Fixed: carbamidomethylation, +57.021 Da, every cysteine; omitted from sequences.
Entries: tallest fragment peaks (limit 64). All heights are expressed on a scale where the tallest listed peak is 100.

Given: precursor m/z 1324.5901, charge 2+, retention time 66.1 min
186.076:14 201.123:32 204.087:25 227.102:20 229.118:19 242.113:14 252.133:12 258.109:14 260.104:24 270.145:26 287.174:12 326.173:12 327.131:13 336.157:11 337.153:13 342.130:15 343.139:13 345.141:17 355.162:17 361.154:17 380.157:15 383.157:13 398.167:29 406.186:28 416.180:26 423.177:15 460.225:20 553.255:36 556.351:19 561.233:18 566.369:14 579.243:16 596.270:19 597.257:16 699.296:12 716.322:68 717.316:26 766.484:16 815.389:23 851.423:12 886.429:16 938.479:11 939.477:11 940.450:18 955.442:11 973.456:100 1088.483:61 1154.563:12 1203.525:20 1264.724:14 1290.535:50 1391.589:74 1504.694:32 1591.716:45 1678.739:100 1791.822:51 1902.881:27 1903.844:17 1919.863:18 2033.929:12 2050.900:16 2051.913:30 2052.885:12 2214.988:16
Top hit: SSSTAYMQLSSLTSDDSAVYFCAR as its M+1 isotope
Estimated confidence: 90%
Calculated monoisotopic mass: 2646.1578 Da | Explained intensity: 62% | Precursor neutral mass: 2647.166 Da (M+1 peak) | Order not shown by the fragments: S1-Y6, C22-R24
Annotated peaks: internal LS at 201.123; internal TAY at 336.157; b4-18 at 345.141; y3 at 406.186; b5-18 at 416.180; internal MQLS at 460.225; y4 at 553.255; b6-18 at 579.243; b6 at 597.257; y5-17 at 699.296; y5 at 716.322; y6 at 815.389; y7 at 886.429; y8-18 at 955.442; y8 at 973.456; y9 at 1088.483; y10 at 1203.525; y11 at 1290.535; y12 at 1391.589; y13 at 1504.694; y14 at 1591.716; y15 at 1678.739; y16 at 1791.822; y17-17 at 1902.881; y17 at 1919.863; y18-17 at 2033.929; y18 at 2050.900; y18+i at 2051.913

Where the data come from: Digestion enzyme: trypsin. The mass spectrometer used was Q Exactive, with HCD as the fragmentation method.